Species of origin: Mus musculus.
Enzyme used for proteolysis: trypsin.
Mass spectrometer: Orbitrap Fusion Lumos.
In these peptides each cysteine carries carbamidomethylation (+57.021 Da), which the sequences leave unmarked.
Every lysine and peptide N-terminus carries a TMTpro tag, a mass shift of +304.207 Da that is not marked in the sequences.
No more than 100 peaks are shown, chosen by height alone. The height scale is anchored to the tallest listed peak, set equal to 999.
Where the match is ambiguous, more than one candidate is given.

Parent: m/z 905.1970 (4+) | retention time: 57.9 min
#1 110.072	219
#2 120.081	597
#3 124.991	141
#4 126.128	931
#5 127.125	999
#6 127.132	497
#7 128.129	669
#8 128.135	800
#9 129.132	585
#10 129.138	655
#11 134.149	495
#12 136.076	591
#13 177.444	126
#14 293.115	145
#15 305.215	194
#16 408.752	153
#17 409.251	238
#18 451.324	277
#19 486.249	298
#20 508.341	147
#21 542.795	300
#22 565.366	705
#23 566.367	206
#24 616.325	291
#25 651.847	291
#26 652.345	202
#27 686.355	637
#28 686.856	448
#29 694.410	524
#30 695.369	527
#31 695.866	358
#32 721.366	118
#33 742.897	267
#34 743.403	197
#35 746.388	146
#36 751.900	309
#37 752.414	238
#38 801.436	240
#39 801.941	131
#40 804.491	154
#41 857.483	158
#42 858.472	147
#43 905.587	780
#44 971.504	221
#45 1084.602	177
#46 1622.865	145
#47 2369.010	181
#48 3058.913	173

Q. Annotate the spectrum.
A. y1 (451.32), y2 (508.34), y3 (565.37), y4 (694.41), y5 (857.48), b7 (971.50), b7++ (486.25), b8++ (542.80), b9++ (616.33), b10++ (651.85), b11++ (695.37), b12++ (751.90), b13++ (801.44), b14++ (858.47), b11-H2O++ (686.36), b12-H2O++ (742.90), int(YE) (293.12), H immonium (110.07), F immonium (120.08), Y immonium (136.08), cleaved tag (305.22), reporter ion (126.13), reporter ion (127.13), reporter ion (127.13), reporter ion (128.13), reporter ion (128.14), reporter ion (129.13), reporter ion (129.14), reporter ion (134.15), y3 isotope (566.37), b10++ isotope (652.35), b11-H2O++ isotope (686.86), b11++ isotope (695.87), b12-H2O++ isotope (743.40), b13++ isotope (801.94)

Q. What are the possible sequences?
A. NHDSGGVIFASIVNFSEFYEENYEGGK
Assignment confidence: 0.90
Competing matches: n/a